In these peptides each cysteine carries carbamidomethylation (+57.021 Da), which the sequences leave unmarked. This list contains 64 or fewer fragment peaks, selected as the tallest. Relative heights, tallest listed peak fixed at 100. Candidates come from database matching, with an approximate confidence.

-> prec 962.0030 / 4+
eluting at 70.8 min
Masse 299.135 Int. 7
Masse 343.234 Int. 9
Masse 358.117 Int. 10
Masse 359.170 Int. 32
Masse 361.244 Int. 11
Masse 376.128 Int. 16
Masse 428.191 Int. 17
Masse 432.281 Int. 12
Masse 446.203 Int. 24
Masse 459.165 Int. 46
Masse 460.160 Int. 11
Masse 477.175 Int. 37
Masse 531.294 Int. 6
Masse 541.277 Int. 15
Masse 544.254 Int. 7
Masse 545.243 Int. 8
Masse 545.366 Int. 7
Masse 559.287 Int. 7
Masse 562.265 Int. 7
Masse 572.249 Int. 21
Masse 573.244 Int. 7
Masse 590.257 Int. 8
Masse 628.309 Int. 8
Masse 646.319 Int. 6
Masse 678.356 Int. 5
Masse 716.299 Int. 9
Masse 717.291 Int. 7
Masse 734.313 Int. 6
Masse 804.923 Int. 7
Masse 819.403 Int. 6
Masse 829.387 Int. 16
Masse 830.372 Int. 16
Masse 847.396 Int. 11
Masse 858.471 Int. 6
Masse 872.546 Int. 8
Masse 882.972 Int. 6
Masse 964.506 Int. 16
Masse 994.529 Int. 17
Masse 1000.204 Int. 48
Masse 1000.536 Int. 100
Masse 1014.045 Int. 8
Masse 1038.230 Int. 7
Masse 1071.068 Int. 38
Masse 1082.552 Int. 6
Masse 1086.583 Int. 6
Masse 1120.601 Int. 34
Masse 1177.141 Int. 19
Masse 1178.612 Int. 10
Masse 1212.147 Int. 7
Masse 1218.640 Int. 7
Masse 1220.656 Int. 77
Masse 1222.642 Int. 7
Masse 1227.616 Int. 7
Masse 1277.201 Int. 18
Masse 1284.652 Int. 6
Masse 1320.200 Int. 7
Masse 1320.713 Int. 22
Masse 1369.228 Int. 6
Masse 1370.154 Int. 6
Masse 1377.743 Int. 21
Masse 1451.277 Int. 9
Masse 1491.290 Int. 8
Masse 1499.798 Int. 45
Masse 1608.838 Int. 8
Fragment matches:
- y3, 361.24
- y4, 432.28
- y5, 545.37
- y8, 872.55
- y11, 1218.64
- y12++, 678.36
- y15, 1608.84
- y15++, 804.92
- y16++, 882.97
- y17++, 964.51
- y18++, 1014.05
- y19++, 1071.07
- y20++, 1120.60
- y21++, 1177.14
- y22++, 1220.66
- y23++, 1277.20
- y24++, 1320.71
- y25++, 1377.74
- y26++, 1451.28
- y27++, 1499.80
- y27+++, 1000.20
- b3, 376.13
- b4, 477.18
- b5, 590.26
- b7, 734.31
- b8, 847.40
- y3-H2O, 343.23
- y22-NH3++, 1212.15
- y25-NH3++, 1369.23
- y27-NH3++, 1491.29
- b3-H2O, 358.12
- b4-H2O, 459.17
- b5-H2O, 572.25
- b7-H2O, 716.30
- b7-NH3, 717.29
- b8-H2O, 829.39
- b8-NH3, 830.37
- a5, 562.27
- a8, 819.40
- int. PFN, 359.17
- int. PFNS, 446.20
- int. PFNSI, 559.29
- int. PFNSIS, 646.32
- y27+++ isotope, 1000.54
Rank 1: CTNTISGIPFNSISLVNVYRPGVHCADVEVIATLK, high
Mass error: +4.6 ppm
Intensity explained: 83%
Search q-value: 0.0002
From protein: Chemokine subfamily B Cys-X-Cys (Ppbp, Q9EQI5)
Location: 54-88
Taxon: Mus musculus
Neutral mass: 3843.983 Da
Stretches of unproven order: C1-N3, S6-G7, P21-V23, C25-D27, V28-V30, T33-K35

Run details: Taxonomy: Mus musculus. The study checks by N-glycoproteomics whether knocking out Fut8, the enzyme that adds core fucose, removes core fucosylation from mouse platelet proteins. Platelet lysates from healthy wild-type mice (n = 3) and Fut8 knockout mice (n = 3) were compared. Sample conditions: material: platelet lysate; extract: HILIC glycopeptide enrichment of tryptic peptides. Digestion of the proteins employed trypsin. How were the spectra acquired? On Orbitrap Exploris 480, using HCD.